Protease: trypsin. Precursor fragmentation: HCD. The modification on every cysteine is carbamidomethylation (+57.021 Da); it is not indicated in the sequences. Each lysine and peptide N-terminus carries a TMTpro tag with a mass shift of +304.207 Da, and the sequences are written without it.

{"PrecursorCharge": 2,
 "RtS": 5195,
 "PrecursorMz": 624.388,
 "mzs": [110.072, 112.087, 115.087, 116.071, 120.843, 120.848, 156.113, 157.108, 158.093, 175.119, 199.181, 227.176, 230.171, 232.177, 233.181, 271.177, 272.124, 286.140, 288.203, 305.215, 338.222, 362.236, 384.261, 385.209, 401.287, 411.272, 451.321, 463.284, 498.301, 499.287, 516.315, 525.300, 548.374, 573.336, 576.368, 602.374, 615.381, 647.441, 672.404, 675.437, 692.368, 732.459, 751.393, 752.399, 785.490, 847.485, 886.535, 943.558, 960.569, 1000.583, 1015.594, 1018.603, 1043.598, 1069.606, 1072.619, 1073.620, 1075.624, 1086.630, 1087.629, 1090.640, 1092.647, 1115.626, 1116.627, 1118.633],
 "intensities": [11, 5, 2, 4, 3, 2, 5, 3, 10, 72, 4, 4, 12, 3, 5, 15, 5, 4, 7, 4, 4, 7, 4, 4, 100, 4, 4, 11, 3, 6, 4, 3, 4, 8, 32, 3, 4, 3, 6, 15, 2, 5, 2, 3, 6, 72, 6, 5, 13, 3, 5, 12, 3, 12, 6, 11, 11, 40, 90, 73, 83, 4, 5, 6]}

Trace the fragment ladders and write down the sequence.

From precursor m/z 624.388 and charge 2+, the neutral mass comes to 1246.761 Da.

y series from the C-terminal end, starting value H2O + H+ (19.018):
y1 175.119: +156.101 = R
y2 288.203: +113.084 = L/I
y3 401.287: +113.084 = L/I
y4 516.315: +115.028 = D
y5 573.336: +57.021 = G
y6 672.404: +99.068 = V
y7 785.490: +113.086 = L/I
y8 886.535: +101.045 = T
Delta mass, final y ion to intact peptide (MH+): 361.23 = G with the terminal +304.21

b fragments, read from the N-terminus, starting with one proton (1.007):
b1 362.236: +361.229 = G with the terminal +304.21
b2 463.284: +101.048 = T
b3 576.368: +113.084 = L/I
b4 675.437: +99.069 = V
b5 732.459: +57.022 = G
b6 847.485: +115.026 = D
b7 960.569: +113.084 = L/I
Mass difference, last b ion to MH+ minus H2O: 269.19 = a gap that could be L/I + R

The match is the peptide GTLVGDILR. Its calculated mass is 1246.757 Da. Note that the steps do not separate L from I.

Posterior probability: 0.99
Annotation: 112.087 (imm(R-NH3)); 157.108 (y1-H2O); 158.093 (y1-NH3); 175.119 (y1); 199.181 (int. IL-CO); 227.176 (int. IL); 271.177 (y2-NH3); 272.124 (int. VGD); 286.140 (int. GDI); 288.203 (y2); 305.215 (tag ion); 362.236 (b1); 384.261 (y3-NH3); 385.209 (int. LVGD); 401.287 (y3); 463.284 (b2); 498.301 (y4-H2O); 499.287 (y4-NH3); 516.315 (y4); 548.374 (a3); 573.336 (y5); 576.368 (b3); 615.381 (p-H2O^2); 647.441 (a4); 672.404 (y6); 675.437 (b4); 732.459 (b5); 785.490 (y7); 847.485 (b6); 886.535 (y8); 960.569 (b7)